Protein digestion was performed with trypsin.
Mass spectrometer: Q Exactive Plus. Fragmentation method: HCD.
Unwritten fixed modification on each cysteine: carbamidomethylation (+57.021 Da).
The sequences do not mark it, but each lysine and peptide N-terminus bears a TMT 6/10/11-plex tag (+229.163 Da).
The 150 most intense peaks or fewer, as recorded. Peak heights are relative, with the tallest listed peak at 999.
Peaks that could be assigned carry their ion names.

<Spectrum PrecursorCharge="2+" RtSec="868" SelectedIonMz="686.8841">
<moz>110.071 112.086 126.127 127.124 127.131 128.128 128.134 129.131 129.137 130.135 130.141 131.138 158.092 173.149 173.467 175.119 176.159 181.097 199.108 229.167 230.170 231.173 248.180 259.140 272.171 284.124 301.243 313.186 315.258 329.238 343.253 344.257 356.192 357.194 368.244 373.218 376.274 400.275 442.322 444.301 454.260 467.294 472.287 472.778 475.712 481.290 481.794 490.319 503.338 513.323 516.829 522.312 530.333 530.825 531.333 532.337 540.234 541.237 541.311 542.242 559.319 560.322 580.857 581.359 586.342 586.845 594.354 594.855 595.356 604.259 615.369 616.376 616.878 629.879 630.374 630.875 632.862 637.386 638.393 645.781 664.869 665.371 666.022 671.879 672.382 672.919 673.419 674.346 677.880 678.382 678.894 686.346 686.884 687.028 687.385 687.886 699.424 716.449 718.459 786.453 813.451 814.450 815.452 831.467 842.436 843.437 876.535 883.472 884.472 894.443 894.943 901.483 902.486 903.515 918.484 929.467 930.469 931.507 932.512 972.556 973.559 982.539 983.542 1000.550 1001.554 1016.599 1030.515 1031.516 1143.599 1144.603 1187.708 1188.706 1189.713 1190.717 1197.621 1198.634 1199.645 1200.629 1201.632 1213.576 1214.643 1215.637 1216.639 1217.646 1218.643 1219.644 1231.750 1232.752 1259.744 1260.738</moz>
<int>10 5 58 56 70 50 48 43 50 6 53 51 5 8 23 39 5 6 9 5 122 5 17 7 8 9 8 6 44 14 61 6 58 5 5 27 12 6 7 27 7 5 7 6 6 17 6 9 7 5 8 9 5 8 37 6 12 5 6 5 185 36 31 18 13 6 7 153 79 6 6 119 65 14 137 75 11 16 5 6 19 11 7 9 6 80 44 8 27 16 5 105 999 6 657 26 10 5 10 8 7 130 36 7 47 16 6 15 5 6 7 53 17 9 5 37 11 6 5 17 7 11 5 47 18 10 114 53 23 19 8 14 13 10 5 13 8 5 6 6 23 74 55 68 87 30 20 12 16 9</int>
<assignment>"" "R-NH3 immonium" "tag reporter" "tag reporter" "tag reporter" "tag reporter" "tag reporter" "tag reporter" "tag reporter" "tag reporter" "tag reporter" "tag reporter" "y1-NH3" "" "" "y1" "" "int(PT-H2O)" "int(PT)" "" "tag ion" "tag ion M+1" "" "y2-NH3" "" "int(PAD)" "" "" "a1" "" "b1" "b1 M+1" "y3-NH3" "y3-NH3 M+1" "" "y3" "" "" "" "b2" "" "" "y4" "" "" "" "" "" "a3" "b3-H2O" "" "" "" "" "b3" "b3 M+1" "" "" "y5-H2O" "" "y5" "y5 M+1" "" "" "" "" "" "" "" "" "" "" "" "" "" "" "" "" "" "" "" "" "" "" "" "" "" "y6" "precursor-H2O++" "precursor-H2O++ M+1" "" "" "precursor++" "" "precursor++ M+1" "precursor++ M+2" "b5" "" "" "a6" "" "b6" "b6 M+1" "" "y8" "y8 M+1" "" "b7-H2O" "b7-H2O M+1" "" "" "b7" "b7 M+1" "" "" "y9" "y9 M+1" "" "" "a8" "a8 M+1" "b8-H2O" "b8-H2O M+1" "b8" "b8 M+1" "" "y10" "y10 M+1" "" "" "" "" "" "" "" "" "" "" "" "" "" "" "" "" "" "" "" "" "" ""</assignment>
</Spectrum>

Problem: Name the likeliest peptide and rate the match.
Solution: ITSPADSVPTR
Confidence: very high, 99%
Not ruled out: n/a